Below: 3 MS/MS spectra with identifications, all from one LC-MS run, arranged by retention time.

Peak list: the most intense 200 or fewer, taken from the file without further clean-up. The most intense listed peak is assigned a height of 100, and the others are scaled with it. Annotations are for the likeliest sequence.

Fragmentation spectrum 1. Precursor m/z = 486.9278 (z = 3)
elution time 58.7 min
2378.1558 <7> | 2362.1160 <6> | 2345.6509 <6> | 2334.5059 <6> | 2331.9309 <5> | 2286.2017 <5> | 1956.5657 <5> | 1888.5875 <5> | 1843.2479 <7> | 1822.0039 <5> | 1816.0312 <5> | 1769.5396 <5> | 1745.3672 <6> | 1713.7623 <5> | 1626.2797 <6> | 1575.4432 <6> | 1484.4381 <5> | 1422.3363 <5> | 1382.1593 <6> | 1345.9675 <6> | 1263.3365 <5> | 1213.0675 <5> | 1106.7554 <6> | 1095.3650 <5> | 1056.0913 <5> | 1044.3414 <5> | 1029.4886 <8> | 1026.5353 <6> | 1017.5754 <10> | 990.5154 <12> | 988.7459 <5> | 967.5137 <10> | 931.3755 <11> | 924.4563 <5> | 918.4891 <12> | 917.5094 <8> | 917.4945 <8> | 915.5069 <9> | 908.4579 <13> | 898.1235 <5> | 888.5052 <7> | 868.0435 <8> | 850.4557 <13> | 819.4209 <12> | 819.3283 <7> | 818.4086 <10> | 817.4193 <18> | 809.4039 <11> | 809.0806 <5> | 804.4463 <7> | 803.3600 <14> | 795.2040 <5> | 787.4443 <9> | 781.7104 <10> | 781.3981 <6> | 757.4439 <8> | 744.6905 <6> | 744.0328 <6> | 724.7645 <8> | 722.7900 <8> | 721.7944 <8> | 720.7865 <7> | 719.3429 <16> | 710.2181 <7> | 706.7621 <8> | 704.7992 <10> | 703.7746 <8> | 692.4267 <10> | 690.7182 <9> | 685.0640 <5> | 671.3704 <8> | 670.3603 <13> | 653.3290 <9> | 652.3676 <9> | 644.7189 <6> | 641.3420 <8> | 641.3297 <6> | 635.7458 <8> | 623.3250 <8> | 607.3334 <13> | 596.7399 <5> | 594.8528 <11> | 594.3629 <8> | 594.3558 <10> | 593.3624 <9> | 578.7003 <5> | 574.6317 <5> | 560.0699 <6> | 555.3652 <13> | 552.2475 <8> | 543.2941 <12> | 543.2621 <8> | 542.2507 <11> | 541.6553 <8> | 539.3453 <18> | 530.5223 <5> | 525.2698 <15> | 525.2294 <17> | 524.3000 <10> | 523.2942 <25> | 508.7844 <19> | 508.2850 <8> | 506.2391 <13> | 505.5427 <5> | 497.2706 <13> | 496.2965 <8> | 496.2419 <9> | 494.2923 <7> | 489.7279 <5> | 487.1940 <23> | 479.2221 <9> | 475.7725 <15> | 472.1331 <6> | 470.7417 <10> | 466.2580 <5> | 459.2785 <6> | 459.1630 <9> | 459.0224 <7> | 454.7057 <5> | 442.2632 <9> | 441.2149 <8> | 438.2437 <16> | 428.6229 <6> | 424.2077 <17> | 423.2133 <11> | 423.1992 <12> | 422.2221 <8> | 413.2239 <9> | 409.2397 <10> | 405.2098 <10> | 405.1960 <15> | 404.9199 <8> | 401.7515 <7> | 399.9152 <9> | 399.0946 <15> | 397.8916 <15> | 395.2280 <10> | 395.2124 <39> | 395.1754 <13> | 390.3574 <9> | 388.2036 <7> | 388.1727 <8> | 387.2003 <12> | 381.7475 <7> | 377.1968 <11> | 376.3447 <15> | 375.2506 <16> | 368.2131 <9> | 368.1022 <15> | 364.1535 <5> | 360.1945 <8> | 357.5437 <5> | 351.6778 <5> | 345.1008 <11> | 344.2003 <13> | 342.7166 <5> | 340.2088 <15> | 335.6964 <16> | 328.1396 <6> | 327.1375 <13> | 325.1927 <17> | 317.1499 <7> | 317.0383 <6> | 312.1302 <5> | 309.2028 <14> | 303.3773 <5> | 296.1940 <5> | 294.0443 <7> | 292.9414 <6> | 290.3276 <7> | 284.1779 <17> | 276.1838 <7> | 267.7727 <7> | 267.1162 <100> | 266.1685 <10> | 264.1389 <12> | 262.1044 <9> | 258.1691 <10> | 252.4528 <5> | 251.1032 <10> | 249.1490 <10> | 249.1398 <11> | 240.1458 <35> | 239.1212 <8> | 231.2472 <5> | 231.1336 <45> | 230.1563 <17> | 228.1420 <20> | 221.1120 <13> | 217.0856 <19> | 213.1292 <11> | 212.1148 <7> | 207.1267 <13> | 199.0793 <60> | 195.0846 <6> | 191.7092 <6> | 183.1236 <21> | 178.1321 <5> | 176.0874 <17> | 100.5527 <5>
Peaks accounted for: y3 +EKE = 405.1960; y4 +H = 542.2507; y5 +K = 670.3603; y6 +F = 817.4193; y8²⁺ +VV = 508.2850; b2 +DT = 217.0856; b8 = 917.5094; y3-NH3 = 388.1727; y4-NH3 = 525.2294; y5-NH3 = 653.3290; b5-H2O = 525.2698; a3 = 317.1499
Best candidate: DTQVVVFKHEKE, probability 90%
Precursor mass error: +6.9 ppm | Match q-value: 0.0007 | Order not fixed by the main ion series: D1-T2, Q3-V4, E10-E12

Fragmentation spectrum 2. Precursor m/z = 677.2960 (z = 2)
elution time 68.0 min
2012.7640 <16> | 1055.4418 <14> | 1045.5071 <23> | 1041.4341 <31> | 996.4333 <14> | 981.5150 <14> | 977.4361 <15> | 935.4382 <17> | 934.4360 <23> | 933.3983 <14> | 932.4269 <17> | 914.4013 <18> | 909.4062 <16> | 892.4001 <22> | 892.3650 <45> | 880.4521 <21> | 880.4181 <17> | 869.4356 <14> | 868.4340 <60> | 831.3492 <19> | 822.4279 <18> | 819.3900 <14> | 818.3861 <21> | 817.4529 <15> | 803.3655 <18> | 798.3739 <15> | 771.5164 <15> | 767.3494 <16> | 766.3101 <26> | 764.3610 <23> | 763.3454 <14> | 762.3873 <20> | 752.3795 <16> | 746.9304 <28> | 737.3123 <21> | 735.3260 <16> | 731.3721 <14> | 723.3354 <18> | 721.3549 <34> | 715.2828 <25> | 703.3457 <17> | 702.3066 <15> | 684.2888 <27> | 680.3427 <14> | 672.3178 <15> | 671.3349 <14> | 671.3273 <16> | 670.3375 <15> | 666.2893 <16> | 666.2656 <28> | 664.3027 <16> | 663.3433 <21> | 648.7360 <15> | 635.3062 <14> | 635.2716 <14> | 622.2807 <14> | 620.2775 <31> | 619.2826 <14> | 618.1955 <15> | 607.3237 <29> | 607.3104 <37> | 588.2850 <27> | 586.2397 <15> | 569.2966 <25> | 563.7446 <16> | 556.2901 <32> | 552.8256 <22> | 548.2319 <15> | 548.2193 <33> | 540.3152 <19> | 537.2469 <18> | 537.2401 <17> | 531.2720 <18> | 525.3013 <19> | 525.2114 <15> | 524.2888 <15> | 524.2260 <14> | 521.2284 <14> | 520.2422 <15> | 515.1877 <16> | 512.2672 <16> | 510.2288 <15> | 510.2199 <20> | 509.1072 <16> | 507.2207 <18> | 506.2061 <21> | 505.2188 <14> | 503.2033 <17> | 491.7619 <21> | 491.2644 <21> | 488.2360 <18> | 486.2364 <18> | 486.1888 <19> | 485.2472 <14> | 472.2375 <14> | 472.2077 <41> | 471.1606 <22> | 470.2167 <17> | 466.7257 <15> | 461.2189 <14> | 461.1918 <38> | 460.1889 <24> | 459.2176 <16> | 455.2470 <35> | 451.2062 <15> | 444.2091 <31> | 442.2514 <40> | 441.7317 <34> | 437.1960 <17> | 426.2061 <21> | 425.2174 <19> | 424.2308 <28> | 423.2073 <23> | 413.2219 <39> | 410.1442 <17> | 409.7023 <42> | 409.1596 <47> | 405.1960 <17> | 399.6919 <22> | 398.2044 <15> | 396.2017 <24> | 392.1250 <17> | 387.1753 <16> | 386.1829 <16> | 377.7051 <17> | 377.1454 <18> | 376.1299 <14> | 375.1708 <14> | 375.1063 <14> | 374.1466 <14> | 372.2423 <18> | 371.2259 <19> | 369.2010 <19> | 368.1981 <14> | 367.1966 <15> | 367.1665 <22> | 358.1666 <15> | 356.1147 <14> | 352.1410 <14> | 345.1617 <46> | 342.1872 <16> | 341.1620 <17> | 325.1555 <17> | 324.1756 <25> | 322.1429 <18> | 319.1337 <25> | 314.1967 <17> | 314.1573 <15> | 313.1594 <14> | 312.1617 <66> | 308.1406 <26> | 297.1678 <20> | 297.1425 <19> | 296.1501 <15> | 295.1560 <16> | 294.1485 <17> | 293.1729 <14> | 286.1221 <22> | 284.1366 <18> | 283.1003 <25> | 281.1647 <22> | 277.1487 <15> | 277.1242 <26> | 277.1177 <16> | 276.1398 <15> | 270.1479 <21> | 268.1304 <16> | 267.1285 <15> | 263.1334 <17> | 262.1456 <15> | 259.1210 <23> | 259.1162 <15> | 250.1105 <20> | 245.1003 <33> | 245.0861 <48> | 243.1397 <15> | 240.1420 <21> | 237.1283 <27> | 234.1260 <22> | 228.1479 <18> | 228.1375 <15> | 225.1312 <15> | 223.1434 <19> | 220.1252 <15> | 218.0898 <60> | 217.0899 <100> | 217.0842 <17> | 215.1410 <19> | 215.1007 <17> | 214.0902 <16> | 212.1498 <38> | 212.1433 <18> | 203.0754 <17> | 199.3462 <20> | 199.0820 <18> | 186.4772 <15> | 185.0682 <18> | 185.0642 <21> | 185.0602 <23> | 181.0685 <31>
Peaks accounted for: y2 +FF = 313.1594; y3 +M(ox) = 460.1889; y4 +K = 588.2850; y5 +M(ox) = 735.3260; y7 +NF = 996.4333; b3 +DEI = 358.1666; b4 +N = 472.2077; b5 +F = 619.2826; b6 +M(ox) = 766.3101; b8 +KM(ox) = 1041.4341; b8²⁺ = 521.2284; y4-CH4SO = 524.2888; y6-CH4SO = 818.3861; b6-CH4SO = 702.3066; b8-CH4SO = 977.4361; b9-NH3²⁺ = 586.2397; a2 = 217.0842; a4 = 444.2091; y6-CH4SO iso1 = 819.3900
Best candidate: DEINFM(ox)KM(ox)FF, probability 90%
Precursor mass error: -0.5 ppm | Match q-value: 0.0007 | Order not fixed by the main ion series: D1-I3

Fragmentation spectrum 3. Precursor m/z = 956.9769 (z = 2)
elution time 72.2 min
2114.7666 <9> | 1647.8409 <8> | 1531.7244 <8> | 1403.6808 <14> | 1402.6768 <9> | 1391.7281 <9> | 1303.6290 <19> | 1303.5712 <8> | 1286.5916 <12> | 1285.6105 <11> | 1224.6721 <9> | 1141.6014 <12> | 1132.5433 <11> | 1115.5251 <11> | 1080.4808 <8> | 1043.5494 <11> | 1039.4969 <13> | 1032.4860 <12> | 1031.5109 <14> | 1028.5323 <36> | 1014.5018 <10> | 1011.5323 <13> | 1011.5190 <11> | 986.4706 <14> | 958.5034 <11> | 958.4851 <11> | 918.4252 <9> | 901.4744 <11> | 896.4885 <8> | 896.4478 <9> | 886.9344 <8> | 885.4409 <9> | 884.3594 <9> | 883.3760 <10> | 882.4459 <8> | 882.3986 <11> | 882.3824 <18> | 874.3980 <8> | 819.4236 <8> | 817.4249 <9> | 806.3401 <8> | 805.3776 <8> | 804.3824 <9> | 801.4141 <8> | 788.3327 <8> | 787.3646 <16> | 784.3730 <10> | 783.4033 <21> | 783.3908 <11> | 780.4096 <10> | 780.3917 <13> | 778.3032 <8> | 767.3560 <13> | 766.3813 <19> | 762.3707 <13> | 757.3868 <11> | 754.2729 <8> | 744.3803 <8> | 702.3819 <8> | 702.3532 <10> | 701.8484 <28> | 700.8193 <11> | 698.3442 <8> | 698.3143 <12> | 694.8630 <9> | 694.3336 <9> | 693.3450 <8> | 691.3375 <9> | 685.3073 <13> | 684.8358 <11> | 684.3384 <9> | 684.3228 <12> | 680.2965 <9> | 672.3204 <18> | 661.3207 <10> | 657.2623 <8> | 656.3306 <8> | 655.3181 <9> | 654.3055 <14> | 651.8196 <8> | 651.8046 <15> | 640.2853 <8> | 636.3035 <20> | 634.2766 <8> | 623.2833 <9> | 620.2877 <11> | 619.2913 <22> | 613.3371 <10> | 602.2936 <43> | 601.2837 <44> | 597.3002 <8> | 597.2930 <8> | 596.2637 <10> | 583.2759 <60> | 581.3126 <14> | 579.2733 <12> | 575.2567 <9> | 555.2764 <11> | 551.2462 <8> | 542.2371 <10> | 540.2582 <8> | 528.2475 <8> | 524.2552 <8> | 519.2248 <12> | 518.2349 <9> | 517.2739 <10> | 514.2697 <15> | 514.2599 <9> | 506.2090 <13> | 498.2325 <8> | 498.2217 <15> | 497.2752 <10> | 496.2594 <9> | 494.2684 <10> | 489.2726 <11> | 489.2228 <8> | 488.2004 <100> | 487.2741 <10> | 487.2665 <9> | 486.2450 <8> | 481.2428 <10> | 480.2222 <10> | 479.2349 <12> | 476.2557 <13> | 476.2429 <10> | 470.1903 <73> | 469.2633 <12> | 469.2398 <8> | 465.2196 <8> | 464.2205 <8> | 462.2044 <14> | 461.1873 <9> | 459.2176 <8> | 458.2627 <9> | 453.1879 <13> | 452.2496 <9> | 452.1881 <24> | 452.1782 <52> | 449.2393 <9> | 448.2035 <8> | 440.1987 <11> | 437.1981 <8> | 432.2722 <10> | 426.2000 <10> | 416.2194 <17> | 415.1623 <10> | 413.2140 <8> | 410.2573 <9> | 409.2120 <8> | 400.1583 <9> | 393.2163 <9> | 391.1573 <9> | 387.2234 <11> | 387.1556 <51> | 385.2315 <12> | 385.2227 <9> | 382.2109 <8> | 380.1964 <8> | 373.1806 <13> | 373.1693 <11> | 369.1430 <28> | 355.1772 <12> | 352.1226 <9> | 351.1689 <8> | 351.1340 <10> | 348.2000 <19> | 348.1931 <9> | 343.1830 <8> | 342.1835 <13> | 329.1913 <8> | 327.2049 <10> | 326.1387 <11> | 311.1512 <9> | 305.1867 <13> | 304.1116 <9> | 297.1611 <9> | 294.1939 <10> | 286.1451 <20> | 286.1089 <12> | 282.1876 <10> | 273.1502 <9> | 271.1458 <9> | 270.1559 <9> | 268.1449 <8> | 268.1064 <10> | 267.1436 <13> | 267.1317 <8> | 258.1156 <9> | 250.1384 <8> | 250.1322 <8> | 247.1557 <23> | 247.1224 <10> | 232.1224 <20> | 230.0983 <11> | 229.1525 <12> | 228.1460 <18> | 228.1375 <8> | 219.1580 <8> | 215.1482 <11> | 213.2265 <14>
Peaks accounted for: y2 +FT = 267.1317; y4 +QV = 494.2684; y8 = 882.4459; b3 +DST = 304.1116; b5 +TT = 506.2090; b6 +I = 619.2913; b8 +AN = 804.3824; b9 +N = 918.4252; b10 +L = 1031.5109; b11 +T = 1132.5433; y3-H2O = 348.1931; y4-H2O = 476.2557; b3-H2O = 286.1089; b4-H2O = 387.1556; b5-H2O = 488.2004; b6-H2O = 601.2837; b7-H2O = 672.3204; b11-NH3 = 1115.5251; b14-NH3 = 1402.6768; b14-NH3 iso1 = 1403.6808
Best candidate: DSTTTIANNLTSTVQVFT, probability 90%
Precursor mass error: -1.7 ppm | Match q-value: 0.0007 | Order not fixed by the main ion series: D1-T3, A7-N8, S12-V14, Q15-V16, F17-T18

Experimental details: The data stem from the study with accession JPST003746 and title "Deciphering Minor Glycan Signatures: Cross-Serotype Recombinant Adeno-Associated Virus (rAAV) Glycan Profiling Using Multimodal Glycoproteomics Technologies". Experimental condition: organism: adeno-associated virus (recombinant vector); strain: AAV serotype 5; material: purified recombinant AAV vector preparation. Proteins were cut into peptides with Asp-N. Instrument for these spectra: timsTOF fleX MALDI-2.